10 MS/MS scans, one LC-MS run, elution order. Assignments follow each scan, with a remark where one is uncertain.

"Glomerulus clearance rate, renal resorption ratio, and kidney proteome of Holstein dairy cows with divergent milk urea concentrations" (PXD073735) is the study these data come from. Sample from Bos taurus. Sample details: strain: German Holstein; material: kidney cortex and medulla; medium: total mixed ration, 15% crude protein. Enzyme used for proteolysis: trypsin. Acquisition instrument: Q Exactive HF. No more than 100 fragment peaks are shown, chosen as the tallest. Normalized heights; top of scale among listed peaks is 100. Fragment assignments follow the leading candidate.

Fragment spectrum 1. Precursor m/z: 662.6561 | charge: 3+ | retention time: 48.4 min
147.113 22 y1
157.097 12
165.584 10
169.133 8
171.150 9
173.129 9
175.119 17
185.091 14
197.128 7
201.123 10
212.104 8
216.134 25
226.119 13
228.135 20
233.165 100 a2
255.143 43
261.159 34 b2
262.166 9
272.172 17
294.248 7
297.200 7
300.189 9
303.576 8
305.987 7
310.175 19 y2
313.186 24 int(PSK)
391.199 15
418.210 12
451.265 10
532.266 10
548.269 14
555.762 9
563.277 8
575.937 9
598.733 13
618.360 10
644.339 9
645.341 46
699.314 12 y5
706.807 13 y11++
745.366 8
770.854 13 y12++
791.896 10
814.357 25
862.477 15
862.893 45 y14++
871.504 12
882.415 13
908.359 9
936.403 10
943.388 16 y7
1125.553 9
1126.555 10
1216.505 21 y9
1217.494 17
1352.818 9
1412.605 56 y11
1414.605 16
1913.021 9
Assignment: IFPSKPVSWEDQC(pam)SYK at M+1 [99%]
Monoisotopic mass: 1983.9400 Da; Intensity explained: 38%; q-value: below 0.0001; Measured neutral mass: 1984.946 Da (M+1 peak)

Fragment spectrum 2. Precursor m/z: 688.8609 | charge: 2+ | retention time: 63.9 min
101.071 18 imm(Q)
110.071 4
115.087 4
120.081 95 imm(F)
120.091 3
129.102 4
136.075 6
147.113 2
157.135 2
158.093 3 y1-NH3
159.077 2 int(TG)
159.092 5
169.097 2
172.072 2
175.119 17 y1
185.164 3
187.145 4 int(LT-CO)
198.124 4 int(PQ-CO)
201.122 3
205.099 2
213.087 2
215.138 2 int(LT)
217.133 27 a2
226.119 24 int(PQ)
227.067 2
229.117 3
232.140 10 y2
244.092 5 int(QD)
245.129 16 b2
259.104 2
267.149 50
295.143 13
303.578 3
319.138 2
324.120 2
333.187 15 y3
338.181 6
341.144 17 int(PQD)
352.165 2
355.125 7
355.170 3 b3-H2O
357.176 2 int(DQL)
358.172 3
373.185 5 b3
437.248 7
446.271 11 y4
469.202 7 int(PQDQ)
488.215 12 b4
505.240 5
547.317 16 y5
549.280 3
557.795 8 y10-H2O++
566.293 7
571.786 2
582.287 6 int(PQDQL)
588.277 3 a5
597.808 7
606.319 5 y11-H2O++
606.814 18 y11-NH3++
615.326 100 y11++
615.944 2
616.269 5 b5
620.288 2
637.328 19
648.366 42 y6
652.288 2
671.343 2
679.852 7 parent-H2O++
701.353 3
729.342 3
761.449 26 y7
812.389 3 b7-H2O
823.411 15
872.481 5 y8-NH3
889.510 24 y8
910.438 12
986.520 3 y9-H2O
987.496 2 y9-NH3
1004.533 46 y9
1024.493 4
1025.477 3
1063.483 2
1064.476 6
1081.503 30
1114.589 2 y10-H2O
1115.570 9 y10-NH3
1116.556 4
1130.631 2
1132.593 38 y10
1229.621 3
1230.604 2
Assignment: FPQDQLTTLTGR [99%]
Monoisotopic mass: 1375.7096 Da; Intensity explained: 70%; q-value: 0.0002; Measured neutral mass: 1375.707 Da

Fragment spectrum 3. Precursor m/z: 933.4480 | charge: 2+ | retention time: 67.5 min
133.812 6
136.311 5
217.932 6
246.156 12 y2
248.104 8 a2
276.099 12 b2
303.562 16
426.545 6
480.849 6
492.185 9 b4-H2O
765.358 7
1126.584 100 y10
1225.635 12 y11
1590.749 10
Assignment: TC(pam)FSMVPAVQQELDAR [90%]
Monoisotopic mass: 1864.8812 Da; Intensity explained: 71%; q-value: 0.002; Measured neutral mass: 1864.881 Da

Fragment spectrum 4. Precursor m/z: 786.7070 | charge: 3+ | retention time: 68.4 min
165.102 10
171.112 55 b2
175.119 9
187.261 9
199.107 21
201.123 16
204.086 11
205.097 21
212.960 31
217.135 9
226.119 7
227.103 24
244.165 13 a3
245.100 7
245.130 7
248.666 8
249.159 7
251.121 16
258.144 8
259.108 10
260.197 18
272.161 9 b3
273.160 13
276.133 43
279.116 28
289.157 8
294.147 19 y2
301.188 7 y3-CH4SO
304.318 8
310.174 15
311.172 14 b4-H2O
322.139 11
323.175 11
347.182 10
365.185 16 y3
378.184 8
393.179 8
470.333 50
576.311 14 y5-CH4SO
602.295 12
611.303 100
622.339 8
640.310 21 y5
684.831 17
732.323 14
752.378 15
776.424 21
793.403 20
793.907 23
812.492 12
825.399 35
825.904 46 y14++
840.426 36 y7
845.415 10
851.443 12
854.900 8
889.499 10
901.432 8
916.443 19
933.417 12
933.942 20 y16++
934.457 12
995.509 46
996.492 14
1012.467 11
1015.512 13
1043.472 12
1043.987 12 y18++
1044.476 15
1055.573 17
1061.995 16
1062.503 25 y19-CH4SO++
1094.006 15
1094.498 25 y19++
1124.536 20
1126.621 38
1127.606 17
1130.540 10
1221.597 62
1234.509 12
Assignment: AVTGYTDPYTGEQISLFQAM(ox)K with a sodium ion in place of a proton (+21.982 Da) (unlocalised) [40%]; else other [60%]
Measured neutral mass: 2357.099 Da

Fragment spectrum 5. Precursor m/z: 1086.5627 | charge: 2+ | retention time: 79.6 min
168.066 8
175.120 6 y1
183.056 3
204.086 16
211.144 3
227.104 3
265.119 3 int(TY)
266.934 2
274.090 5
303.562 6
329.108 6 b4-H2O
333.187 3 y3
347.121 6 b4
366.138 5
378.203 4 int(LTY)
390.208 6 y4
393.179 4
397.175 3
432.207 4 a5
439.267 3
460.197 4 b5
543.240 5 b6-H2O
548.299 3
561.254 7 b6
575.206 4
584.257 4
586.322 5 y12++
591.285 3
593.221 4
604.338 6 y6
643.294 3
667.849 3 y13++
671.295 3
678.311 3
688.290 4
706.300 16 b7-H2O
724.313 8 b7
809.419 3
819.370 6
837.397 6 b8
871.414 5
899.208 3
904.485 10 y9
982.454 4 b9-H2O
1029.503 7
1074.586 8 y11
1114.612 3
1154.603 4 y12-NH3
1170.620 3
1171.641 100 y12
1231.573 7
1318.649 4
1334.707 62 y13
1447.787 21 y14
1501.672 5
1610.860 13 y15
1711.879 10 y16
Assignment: DSSGLTYIYPGISNVTLGGTR at M+1 [90%]
Monoisotopic mass: 2170.0906 Da; Intensity explained: 71%; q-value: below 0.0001; Measured neutral mass: 2171.111 Da (M+1 peak)

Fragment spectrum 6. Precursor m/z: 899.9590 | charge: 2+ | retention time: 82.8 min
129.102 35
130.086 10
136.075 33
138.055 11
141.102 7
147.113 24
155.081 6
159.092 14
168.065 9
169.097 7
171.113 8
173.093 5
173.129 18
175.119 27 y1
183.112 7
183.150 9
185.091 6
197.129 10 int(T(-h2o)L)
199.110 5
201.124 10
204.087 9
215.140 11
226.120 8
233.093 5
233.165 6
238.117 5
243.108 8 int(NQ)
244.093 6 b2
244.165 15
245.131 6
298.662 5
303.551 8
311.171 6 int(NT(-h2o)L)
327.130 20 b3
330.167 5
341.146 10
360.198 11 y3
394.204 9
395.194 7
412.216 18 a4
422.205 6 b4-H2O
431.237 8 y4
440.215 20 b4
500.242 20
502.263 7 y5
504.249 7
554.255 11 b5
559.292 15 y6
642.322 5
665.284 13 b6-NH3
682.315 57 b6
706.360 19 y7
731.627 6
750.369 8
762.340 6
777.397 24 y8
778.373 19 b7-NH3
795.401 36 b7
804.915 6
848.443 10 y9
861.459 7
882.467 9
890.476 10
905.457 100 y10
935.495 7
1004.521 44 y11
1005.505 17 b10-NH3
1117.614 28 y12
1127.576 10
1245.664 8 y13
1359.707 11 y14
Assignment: ENT(-h2o)LNQLVGAAFGAAGQR [80%]; else other [20%]
Measured neutral mass: 1797.903 Da

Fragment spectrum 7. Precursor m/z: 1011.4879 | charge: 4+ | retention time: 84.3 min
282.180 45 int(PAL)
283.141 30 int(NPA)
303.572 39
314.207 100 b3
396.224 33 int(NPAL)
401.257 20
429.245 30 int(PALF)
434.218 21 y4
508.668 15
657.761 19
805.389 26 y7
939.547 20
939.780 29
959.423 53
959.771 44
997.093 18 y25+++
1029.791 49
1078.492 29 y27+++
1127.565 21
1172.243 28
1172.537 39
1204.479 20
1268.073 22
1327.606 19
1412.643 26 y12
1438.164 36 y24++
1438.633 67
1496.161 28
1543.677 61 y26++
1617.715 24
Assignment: SLLVNPALFPNPEDYNHLMGYDKPFTFDLEEASEK at M+2 [35%]; else SLLVNPALFPNPEDYN(deam)HLMGYDKPFTFDLEEASEK at M+1 [15%]; else other [50%]
Deamidation and a 13C precursor both add about 1 Da.
Measured neutral mass: 4041.922 Da (M+2 peak)

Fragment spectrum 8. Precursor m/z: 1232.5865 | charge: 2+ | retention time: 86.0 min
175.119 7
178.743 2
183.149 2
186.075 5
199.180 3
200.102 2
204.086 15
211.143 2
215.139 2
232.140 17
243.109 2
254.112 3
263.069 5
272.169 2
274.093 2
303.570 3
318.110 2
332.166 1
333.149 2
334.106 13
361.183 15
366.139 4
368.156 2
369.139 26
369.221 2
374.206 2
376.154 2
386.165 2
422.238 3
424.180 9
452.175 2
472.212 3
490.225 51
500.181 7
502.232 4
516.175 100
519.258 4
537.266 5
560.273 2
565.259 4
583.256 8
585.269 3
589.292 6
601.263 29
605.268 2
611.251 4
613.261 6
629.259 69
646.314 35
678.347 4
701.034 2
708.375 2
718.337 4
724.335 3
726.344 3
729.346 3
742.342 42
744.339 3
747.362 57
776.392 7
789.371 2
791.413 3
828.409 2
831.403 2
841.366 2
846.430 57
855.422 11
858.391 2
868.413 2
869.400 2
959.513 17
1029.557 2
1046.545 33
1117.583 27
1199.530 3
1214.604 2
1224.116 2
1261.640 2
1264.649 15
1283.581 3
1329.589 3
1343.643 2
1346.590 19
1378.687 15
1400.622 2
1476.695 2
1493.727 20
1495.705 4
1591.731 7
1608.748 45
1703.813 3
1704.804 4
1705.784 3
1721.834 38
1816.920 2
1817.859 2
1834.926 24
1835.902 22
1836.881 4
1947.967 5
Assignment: not identified
Measured neutral mass: 2463.158 Da

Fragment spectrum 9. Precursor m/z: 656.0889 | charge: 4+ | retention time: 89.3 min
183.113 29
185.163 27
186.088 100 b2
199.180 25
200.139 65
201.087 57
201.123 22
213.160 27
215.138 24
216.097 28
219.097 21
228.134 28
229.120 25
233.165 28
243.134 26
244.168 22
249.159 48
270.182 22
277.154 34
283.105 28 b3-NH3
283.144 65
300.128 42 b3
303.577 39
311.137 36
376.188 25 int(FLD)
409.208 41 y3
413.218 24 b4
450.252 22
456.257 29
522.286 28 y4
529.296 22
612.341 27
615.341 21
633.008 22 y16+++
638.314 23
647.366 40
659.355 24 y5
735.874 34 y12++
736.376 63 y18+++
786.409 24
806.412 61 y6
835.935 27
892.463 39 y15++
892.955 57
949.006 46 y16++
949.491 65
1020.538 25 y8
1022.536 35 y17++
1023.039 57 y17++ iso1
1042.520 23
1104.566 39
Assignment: NANLYFLDVVHQANTIFHLFDK at M+2 [70%]; else NANLYFLDVVHQAN(deam)TIFHLFDK at M+1 [20%]; else NANLYFLDVVHQ(deam)ANTIFHLFDK at M+1 [5%]
Deamidation and a 13C precursor both add about 1 Da.
Measured neutral mass: 2620.326 Da (M+2 peak)

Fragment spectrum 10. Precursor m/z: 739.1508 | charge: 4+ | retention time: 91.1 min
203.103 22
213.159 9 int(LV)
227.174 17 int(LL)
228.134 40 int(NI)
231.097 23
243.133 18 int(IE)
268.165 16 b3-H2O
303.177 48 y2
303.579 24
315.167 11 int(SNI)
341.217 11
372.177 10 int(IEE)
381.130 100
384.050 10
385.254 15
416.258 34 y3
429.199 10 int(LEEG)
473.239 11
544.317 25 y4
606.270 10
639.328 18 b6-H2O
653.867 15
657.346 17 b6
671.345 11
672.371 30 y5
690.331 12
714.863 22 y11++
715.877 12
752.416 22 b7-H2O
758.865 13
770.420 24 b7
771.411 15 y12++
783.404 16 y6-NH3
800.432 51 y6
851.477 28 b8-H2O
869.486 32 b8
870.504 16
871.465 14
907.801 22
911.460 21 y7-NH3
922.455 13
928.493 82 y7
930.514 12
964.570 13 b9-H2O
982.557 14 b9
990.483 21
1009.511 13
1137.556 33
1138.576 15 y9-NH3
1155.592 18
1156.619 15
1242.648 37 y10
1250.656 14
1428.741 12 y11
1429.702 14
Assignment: ATIEELLVLLEEGIWSNIQQQQIQR at M+2 [99%]
Monoisotopic mass: 2950.5764 Da; Intensity explained: 59%; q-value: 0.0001; Measured neutral mass: 2952.574 Da (M+2 peak)